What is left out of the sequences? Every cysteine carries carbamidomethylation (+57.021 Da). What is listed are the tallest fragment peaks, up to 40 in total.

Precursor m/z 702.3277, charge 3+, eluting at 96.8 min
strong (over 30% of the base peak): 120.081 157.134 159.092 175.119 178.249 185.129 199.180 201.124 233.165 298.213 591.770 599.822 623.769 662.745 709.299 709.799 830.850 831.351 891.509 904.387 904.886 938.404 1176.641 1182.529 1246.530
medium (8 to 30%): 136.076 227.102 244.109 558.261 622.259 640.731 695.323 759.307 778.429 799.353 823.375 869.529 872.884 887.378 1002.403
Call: ALIFGWGNPFDQHNM[Oxidation]ADR
P(correct): 0.99
Next best: none in contention
Monoisotopic mass: 2103.9585 Da; Matched intensity: 63%; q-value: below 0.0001; Measured neutral mass: 2103.961 Da; Stretches of unproven order: A1-L2, G5-W6, G7-N8, P9-F10, Q12-H13, N14-D17
Ions assigned: {"b2": 185.13, "a2": 157.13, "y10++": 623.77, "y10-CH4SO": 1182.53, "y10": 1246.53, "y1": 175.12, "y10-CH4SO++": 591.77, "y14++ isotope": 831.35, "y15++ isotope": 904.89, "Imm-W": 159.09, "Imm-F": 120.08, "y12++ isotope": 709.80, "b3": 298.21, "y12++": 709.30, "y8-CH4SO": 938.40, "y14++": 830.85, "y15++": 904.39, "y6-CH4SO": 695.32, "y7": 887.38, "int GW": 244.11, "y8": 1002.40, "y5": 622.26, "y5-CH4SO": 558.26}

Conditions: Sample origin: Moorella thermoacetica ATCC 39073. Proteomics of the Moorella thermoacetica-CdS photosynthetic biohybrid system, aiming to clarify electron transport, CO2 fixation and energy production. Experimental condition: strain: ATCC 39073. Enzymatic digestion was performed using trypsin. The spectra come from Orbitrap Fusion Lumos, and fragmentation was by HCD.